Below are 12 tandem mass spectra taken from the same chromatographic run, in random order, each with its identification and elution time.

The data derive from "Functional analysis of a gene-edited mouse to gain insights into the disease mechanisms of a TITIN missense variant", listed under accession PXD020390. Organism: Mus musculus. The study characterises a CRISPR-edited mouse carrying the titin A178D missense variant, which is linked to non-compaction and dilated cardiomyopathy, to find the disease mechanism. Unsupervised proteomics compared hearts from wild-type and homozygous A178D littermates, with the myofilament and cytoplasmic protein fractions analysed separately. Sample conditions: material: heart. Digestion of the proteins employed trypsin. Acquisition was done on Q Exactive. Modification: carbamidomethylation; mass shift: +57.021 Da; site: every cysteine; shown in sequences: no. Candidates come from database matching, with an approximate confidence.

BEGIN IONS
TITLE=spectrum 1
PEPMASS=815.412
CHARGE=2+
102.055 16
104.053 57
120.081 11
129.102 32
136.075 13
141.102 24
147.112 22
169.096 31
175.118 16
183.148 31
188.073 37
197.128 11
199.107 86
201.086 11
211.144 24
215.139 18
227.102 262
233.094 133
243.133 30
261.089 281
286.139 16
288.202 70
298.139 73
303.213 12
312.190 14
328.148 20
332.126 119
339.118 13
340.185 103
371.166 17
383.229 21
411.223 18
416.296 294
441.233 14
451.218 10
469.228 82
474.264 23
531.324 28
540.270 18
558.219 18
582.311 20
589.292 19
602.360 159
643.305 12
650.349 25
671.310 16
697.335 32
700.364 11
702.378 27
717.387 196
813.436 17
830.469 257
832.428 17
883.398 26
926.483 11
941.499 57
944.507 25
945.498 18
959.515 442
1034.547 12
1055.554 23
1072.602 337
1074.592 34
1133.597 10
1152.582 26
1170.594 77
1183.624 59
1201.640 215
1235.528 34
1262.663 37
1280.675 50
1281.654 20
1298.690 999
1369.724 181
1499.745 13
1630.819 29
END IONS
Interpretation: MEAPEIELDADLRK 99%
Fragment annotation:
147.112 y1+
303.213 y2+
416.296 y3+
531.324 y4+
602.360 y5+
717.387 y6+
830.469 y7+
959.515 y8+
1072.602 y9+
1201.640 y10+
1298.690 y11+
1369.724 y12+
261.089 b2+
332.126 b3+
558.219 b5+
671.310 b6+
129.102 y1-H2O+
700.364 y6-NH3+
813.436 y7-NH3+
941.499 y8-H2O+
1183.624 y10-H2O+
1280.675 y11-H2O+
1281.654 y11-NH3+
233.094 a2+
643.305 a6+
141.102 internal AP-CO
169.096 internal AP
199.107 internal PE-CO
201.086 internal EA
215.139 internal EI-CO
227.102 internal PE
243.133 internal EI
298.139 internal EAP
340.185 internal PEI
411.223 internal APEI
469.228 internal PEIE
582.311 internal PEIEL
697.335 internal PEIELD
102.055 Imm-E
104.053 Imm-M
Retention time: 44.9 min

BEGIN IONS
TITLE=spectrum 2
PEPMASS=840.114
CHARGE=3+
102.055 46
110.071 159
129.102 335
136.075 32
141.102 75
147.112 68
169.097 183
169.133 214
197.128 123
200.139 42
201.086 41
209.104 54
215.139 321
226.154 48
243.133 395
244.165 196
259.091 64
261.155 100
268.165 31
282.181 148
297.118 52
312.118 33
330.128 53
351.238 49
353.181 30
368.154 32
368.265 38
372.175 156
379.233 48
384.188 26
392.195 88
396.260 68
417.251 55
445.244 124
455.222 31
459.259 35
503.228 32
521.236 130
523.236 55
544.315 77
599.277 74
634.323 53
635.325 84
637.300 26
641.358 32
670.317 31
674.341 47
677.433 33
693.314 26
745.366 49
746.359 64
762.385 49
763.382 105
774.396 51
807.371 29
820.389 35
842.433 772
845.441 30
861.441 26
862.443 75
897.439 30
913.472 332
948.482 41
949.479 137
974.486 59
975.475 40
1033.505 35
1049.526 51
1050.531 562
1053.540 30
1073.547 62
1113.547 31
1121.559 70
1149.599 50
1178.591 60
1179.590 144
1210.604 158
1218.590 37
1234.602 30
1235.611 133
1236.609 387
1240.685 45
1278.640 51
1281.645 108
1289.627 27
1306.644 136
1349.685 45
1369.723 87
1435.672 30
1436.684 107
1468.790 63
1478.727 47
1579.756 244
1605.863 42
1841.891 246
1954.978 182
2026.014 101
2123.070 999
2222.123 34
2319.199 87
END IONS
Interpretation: KAPVPALYVTEAEVHAPASQSQPK 99%
Fragment annotation:
147.112 y1+
244.165 y2+
459.259 y4+
674.341 y6+
842.433 y8+
913.472 y9+
1050.531 y10+
1149.599 y11+
1278.640 y12+
1349.685 y13+
1478.727 y14+
1579.756 y15+
1841.891 y17+
1954.978 y18+
2026.014 y19+
2123.070 y20+
2222.123 y21+
2319.199 y22+
200.139 b2+
396.260 b4+
677.433 b7+
1240.685 b12+
1369.723 b13+
1468.790 b14+
1605.863 b15+
129.102 y1-H2O+
226.154 y2-H2O+
1033.505 y10-NH3+
1053.540 y20-NH3++
379.233 b4-NH3+
368.265 a4+
141.102 internal AP-CO
169.097 internal AP
169.133 internal PV-CO
197.128 internal PV
201.086 internal EA
209.104 internal HA
268.165 internal APV
282.181 internal PAL
312.118 internal EAE-H2O
330.128 internal EAE
384.188 internal PASQ
445.244 internal PALY
599.277 internal PASQSQ
102.055 Imm-E
110.071 Imm-H
136.075 Imm-Y
Likely co-fragmented peptide: LEEAGGATSVQIEMNK, 2+, precursor 838.91. Ions: b2+ 243.133, y2+ 261.155, b3+ 372.175, y3+ 392.195, y4+ 521.236, y5+ 634.323, y7+ 861.441, y8+ 948.482, y9+ 1049.526, y12+ 1234.602
Retention time: 39.5 min

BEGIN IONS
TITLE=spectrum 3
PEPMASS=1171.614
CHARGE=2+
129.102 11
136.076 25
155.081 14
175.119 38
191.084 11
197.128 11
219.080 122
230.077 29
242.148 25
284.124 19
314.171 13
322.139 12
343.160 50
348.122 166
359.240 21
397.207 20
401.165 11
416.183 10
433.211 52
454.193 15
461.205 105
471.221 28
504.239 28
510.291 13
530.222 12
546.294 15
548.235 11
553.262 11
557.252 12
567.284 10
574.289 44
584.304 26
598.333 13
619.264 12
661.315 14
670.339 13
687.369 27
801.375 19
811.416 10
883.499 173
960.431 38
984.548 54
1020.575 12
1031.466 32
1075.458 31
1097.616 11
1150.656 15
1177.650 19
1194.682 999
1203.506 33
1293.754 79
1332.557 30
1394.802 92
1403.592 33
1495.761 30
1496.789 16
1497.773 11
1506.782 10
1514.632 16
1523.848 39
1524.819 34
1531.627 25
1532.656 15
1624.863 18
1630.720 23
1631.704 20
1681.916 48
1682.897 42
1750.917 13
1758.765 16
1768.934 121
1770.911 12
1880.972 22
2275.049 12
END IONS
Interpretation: M(ox)AEILSGTETVPLTPVAQEALR 99%
Fragment annotation:
175.119 y1+
359.240 y3+
687.369 y6+
883.499 y8+
984.548 y9+
1097.616 y10+
1194.682 y11+
1293.754 y12+
1394.802 y13+
1523.848 y14+
1681.916 y16+
1768.934 y17+
219.080 b2+
348.122 b3+
461.205 b4+
574.289 b5+
661.315 b6+
598.333 y5-H2O+
1177.650 y11-NH3+
1750.917 y17-H2O+
155.081 b2-CH4SO+
284.124 b3-CH4SO+
397.207 b4-CH4SO+
510.291 b5-CH4SO+
801.375 b8-H2O+
1031.466 b10-H2O+
191.084 a2+
433.211 a4+
546.294 a5+
197.128 internal VP
314.171 internal AEI
Retention time: 57.7 min

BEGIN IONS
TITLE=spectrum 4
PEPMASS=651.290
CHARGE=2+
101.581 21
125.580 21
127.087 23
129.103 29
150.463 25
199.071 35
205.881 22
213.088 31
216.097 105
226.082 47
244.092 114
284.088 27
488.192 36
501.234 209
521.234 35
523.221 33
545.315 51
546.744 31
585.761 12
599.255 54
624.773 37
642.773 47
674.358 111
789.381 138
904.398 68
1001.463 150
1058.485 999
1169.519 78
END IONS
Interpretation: NEGPDDEQNRK 99%
Fragment annotation:
545.315 y4+
674.358 y5+
789.381 y6+
1001.463 y8+
501.234 y8++
1058.485 y9+
244.092 b2+
129.103 y1-H2O+
521.234 y9-NH3++
1169.519 y10-H2O+
226.082 b2-H2O+
284.088 b3-NH3+
216.097 a2+
642.773 p-NH3++
213.088 internal PD
Retention time: 18.3 min

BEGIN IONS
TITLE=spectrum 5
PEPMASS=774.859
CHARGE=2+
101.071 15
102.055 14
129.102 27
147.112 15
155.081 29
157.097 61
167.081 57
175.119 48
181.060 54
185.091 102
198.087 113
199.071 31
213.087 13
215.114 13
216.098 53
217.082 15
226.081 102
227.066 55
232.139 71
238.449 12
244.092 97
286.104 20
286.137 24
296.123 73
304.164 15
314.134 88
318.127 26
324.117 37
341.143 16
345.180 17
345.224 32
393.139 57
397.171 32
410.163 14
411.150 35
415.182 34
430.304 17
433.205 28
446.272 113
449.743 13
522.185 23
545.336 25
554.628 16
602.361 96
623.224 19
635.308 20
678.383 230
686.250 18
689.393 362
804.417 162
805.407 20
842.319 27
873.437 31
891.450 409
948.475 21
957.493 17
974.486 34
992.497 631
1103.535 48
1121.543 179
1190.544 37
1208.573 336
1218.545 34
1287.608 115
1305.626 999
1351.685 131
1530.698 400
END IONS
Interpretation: QDPSETSDSGVTLGR 99%
Fragment annotation:
175.119 y1+
232.139 y2+
345.224 y3+
446.272 y4+
545.336 y5+
602.361 y6+
689.393 y7+
804.417 y8+
891.450 y9+
992.497 y10+
1121.543 y11+
1208.573 y12+
1305.626 y13+
244.092 b2+
341.143 b3+
215.114 y2-NH3+
873.437 y9-H2O+
974.486 y10-H2O+
1103.535 y11-H2O+
1287.608 y13-H2O+
226.081 b2-H2O+
227.066 b2-NH3+
324.117 b3-NH3+
410.163 b4-H2O+
411.150 b4-NH3+
842.319 b8-H2O+
101.071 a1+
216.098 a2+
129.102 internal GV-CO
157.097 internal GV
167.081 internal PS-H2O
185.091 internal PS
199.071 internal SE-H2O
213.087 internal DP
217.082 internal SE
296.123 internal PSE-H2O
314.134 internal PSE
318.127 internal SET
415.182 internal PSET
102.055 Imm-E
Retention time: 32.3 min

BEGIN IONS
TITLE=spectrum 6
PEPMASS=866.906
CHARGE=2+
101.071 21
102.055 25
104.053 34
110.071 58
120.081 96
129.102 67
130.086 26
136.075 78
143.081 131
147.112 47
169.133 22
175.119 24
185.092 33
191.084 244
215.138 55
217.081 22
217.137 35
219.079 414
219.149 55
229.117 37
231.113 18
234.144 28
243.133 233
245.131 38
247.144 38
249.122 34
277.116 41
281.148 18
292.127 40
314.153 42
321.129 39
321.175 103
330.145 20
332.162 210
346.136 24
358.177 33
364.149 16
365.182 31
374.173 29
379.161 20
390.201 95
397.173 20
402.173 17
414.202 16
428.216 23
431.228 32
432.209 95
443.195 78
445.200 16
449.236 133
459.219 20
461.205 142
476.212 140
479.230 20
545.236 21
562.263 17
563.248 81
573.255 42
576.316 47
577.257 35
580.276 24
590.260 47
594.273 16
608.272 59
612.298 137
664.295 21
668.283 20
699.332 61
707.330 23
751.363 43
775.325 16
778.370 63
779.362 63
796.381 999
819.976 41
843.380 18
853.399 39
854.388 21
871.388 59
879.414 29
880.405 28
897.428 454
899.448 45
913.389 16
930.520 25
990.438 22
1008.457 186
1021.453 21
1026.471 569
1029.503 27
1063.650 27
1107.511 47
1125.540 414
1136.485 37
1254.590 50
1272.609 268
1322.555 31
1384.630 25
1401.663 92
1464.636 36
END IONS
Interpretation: SMLEFVETPSYQSSK 99%
Fragment annotation:
147.112 y1+
234.144 y2+
321.175 y3+
449.236 y4+
612.298 y5+
699.332 y6+
796.381 y7+
897.428 y8+
1026.471 y9+
1125.540 y10+
1272.609 y11+
1401.663 y12+
219.079 b2+
332.162 b3+
461.205 b4+
608.272 b5+
129.102 y1-H2O+
130.086 y1-NH3+
431.228 y4-H2O+
432.209 y4-NH3+
778.370 y7-H2O+
779.362 y7-NH3+
879.414 y8-H2O+
880.405 y8-NH3+
1008.457 y9-H2O+
1254.590 y11-H2O+
1384.630 y12-NH3+
314.153 b3-H2O+
443.195 b4-H2O+
590.260 b5-H2O+
191.084 a2+
580.276 a5+
185.092 internal PS
215.138 internal LE-CO
217.137 internal ML-CO
219.149 internal FV-CO
229.117 internal VE
243.133 internal LE
245.131 internal ML
247.144 internal FV
249.122 internal EF-CO
277.116 internal EF
292.127 internal YQ
374.173 internal MLE
379.161 internal SYQ
390.201 internal LEF
476.212 internal PSYQ
563.248 internal PSYQS
101.071 Imm-Q
102.055 Imm-E
104.053 Imm-M
120.081 Imm-F
136.075 Imm-Y
Retention time: 51.1 min

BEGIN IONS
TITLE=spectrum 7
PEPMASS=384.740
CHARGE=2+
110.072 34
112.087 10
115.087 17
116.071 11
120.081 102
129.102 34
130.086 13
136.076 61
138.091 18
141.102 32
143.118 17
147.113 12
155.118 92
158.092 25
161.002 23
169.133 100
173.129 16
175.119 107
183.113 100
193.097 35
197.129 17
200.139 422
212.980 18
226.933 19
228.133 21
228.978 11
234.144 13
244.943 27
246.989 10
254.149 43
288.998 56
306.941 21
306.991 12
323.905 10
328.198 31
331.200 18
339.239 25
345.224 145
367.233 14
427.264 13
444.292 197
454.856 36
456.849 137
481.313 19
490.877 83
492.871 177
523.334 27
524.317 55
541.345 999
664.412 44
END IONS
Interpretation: NLPVGLR 95%
Fragment annotation:
175.119 y1+
345.224 y3+
444.292 y4+
541.345 y5+
228.133 b2+
158.092 y1-NH3+
328.198 y3-NH3+
427.264 y4-NH3+
524.317 y5-NH3+
200.139 a2+
169.133 internal PV-CO
197.129 internal PV
254.149 internal PVG
367.233 internal LPVG
112.087 Imm-R-NH3
Retention time: 35.4 min

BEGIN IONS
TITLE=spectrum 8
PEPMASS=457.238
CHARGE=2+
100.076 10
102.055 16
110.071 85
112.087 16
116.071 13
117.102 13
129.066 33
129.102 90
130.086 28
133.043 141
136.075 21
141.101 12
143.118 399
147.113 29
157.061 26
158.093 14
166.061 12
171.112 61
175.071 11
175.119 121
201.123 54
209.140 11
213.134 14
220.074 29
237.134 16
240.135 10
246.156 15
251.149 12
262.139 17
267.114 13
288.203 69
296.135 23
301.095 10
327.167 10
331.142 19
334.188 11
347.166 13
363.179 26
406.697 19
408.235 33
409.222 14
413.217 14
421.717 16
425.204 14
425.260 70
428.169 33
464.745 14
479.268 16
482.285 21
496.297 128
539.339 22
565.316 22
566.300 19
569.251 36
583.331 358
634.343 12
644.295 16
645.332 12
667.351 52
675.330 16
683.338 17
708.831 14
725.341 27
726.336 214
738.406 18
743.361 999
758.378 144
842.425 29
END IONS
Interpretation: AVCSAHLR 99%
Fragment annotation:
175.119 y1+
288.203 y2+
425.260 y3+
496.297 y4+
583.331 y5+
743.361 y6+
842.425 y7+
421.717 y7++
171.112 b2+
331.142 b3+
158.093 y1-NH3+
408.235 y3-NH3+
479.268 y4-NH3+
240.135 y4-NH3++
565.316 y5-H2O+
566.300 y5-NH3+
725.341 y6-H2O+
726.336 y6-NH3+
363.179 y6-H2O++
143.118 a2+
251.149 internal HL
296.135 internal SAH
110.071 Imm-H
112.087 Imm-R-NH3
133.043 Imm-C(cam)
Retention time: 21.7 min

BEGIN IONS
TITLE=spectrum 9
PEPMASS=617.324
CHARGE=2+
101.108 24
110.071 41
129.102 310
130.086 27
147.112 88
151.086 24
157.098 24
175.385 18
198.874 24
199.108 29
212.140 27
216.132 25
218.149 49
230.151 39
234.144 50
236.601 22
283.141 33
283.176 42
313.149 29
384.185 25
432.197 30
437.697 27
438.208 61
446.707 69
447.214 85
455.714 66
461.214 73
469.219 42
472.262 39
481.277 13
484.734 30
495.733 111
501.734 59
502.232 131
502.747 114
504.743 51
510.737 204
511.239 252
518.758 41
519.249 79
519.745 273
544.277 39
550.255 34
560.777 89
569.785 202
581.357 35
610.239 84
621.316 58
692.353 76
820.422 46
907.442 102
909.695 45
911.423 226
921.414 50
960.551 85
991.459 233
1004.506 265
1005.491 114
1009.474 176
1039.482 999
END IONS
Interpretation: KTPSQATSSQAK 99%
Fragment annotation:
147.112 y1+
218.149 y2+
621.316 y6+
692.353 y7+
820.422 y8+
907.442 y9+
1004.506 y10+
502.747 y10++
230.151 b2+
544.277 b11++
129.102 y1-H2O+
130.086 y1-NH3+
212.140 b2-H2O+
101.108 a1+
Retention time: 18.2 min

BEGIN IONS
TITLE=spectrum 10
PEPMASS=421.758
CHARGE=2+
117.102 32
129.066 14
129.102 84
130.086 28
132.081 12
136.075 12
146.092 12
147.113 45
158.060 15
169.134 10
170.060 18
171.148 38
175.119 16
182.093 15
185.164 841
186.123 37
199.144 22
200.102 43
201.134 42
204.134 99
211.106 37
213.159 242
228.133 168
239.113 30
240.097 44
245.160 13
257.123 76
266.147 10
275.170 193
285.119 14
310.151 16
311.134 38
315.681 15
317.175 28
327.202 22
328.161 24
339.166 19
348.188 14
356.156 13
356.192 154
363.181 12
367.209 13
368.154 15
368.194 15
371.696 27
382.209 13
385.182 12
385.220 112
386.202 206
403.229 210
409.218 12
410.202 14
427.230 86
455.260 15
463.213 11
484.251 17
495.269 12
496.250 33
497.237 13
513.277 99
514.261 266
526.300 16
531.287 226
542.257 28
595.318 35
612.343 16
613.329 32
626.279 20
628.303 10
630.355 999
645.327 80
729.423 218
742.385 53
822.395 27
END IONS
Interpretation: LVVQQAGK 99%
Fragment annotation:
147.113 y1+
204.134 y2+
275.170 y3+
403.229 y4+
531.287 y5+
266.147 y5++
630.355 y6+
315.681 y6++
729.423 y7+
213.159 b2+
129.102 y1-H2O+
130.086 y1-NH3+
186.123 y2-H2O+
385.220 y4-H2O+
386.202 y4-NH3+
514.261 y5-NH3+
613.329 y6-NH3+
185.164 a2+
129.066 internal AG
171.148 internal VV-CO
199.144 internal VV
200.102 internal QA
228.133 internal VQ
257.123 internal QQ
327.202 internal VVQ
328.161 internal QQA
356.192 internal VQQ
385.182 internal QQAG
427.230 internal VQQA
455.260 internal VVQQ
Retention time: 23.9 min

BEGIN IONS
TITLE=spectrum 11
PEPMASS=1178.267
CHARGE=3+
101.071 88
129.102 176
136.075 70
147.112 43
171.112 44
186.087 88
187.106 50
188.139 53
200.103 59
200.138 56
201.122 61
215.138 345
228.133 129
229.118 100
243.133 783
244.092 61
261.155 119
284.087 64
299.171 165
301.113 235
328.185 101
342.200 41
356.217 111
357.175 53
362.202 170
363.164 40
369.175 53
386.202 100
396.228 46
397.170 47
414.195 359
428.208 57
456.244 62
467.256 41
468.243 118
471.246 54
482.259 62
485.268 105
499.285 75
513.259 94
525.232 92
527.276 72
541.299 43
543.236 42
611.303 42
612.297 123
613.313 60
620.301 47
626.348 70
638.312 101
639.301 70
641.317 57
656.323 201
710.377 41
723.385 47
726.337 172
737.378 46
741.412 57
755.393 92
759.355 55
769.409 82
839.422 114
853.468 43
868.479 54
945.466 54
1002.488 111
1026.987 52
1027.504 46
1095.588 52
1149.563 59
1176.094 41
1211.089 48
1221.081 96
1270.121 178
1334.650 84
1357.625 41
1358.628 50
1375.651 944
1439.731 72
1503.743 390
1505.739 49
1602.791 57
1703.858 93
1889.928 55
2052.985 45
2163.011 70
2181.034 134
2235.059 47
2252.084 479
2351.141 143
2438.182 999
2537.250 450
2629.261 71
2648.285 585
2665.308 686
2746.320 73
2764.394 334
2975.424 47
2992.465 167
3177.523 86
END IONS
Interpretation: LEIGQDLVQVSVAQYADTVKPEFYLNSYTNK 99%
Fragment annotation:
147.112 y1+
261.155 y2+
362.202 y3+
612.297 y5+
726.337 y6+
839.422 y7+
1002.488 y8+
1149.563 y9+
1375.651 y11+
1503.743 y12+
1602.791 y13+
1703.858 y14+
1889.928 y16+
945.466 y16++
2052.985 y17+
1026.987 y17++
2181.034 y18+
2252.084 y19+
2351.141 y20+
2438.182 y21+
2537.250 y22+
2665.308 y23+
2764.394 y24+
2992.465 y26+
243.133 b2+
356.217 b3+
541.299 b5+
656.323 b6+
769.409 b7+
868.479 b8+
1095.588 b10+
129.102 y1-H2O+
1357.625 y11-H2O+
1358.628 y11-NH3+
2163.011 y18-H2O+
2235.059 y19-NH3+
1211.089 y21-NH3++
2648.285 y23-NH3+
2975.424 y26-NH3+
638.312 b6-H2O+
639.301 b6-NH3+
215.138 a2+
741.412 a7+
171.112 internal IG
186.087 internal GQ
187.106 internal VS
200.103 internal AQ
200.138 internal VQ-CO
201.122 internal TV
228.133 internal VQ
229.118 internal DL
244.092 internal QD
299.171 internal IGQ
301.113 internal GQD
328.185 internal DLV
357.175 internal QDL
363.164 internal AQY
386.202 internal SVAQ
414.195 internal IGQD
456.244 internal QDLV
101.071 Imm-Q
136.075 Imm-Y
Retention time: 66.7 min

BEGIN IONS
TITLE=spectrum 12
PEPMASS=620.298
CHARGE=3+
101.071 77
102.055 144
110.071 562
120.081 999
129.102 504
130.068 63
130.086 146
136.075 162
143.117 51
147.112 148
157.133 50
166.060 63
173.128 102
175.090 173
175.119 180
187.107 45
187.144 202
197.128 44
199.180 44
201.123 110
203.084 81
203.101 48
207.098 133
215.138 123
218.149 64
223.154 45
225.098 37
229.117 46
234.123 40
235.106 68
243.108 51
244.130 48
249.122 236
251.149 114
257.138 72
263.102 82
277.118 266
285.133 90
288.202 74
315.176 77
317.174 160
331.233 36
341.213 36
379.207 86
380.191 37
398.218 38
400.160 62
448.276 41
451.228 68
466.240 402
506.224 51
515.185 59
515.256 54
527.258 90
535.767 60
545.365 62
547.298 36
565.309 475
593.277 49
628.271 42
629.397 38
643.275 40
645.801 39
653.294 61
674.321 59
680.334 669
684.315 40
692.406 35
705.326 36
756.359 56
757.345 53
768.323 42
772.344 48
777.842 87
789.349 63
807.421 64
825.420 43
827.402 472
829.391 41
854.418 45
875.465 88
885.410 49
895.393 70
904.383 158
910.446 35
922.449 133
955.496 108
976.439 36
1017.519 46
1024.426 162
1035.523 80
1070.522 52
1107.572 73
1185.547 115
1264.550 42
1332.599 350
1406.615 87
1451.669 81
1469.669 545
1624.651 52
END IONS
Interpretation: FEIHFDDKFDVSFGR 99%
Fragment annotation:
175.119 y1+
379.207 y3+
466.240 y4+
565.309 y5+
680.334 y6+
827.402 y7+
955.496 y8+
1070.522 y9+
535.767 y9++
1185.547 y10+
593.277 y10++
1332.599 y11+
1469.669 y12+
277.118 b2+
527.258 b4+
674.321 b5+
789.349 b6+
904.383 b7+
547.298 y5-H2O+
1451.669 y12-H2O+
249.122 a2+
187.107 internal VS
223.154 internal IH-CO
235.106 internal SF
244.130 internal DK
251.149 internal IH
257.138 internal HF-CO
263.102 internal FD
285.133 internal HF
380.191 internal EIH
398.218 internal IHF
400.160 internal HFD
506.224 internal FDDK
515.185 internal HFDD
102.055 Imm-E
110.071 Imm-H
120.081 Imm-F
Retention time: 57.9 min